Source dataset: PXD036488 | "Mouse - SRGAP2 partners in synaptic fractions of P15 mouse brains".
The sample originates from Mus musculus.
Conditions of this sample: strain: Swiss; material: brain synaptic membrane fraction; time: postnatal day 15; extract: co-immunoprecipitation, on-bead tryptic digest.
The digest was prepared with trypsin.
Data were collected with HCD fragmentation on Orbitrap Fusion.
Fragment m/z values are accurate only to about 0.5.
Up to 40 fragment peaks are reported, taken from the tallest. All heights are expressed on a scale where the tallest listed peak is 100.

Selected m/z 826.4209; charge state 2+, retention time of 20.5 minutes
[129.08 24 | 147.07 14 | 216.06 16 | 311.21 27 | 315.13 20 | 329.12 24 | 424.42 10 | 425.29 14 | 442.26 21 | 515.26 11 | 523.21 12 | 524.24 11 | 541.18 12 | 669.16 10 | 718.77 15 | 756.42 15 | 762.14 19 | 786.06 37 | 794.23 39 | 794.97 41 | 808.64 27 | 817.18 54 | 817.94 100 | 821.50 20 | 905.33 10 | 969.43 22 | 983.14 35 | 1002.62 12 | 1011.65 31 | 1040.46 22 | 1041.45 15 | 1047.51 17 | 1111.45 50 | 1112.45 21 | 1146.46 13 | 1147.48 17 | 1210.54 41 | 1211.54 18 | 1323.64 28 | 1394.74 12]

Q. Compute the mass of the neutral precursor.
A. 1650.827 Da; that is (m/z − 1.00728) times 2.

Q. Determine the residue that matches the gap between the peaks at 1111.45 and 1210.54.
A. Spacing 99.09 -> valine (V), residue mass 99.07.

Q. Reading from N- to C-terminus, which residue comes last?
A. It is lysine (K).

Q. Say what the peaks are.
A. 817.18 = prec-H2O 2+, 1111.45 = y10, 1210.54 = y11, 1323.64 = y12, 311.21 = b3-H2O, 129.08 = y1-H2O, 329.12 = b3, 1040.46 = y9, 969.43 = y8, 1112.45 = y10 13C, 442.26 = b4, 1211.54 = y11 13C, 216.06 = b2, 718.77 = y13 2+, 1041.45 = y9 13C, 147.07 = y1, 425.29 = b4-NH3, 523.21 = b5-H2O, 541.18 = b5

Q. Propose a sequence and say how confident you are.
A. QSIIVAASSRSEM(ox)EK - confident, 99%

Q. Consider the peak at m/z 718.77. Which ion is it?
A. Assignment for m/z 718.77: y13 2+, i.e. the last 13 residues (IIVAASSRSEMEK), charge 2+.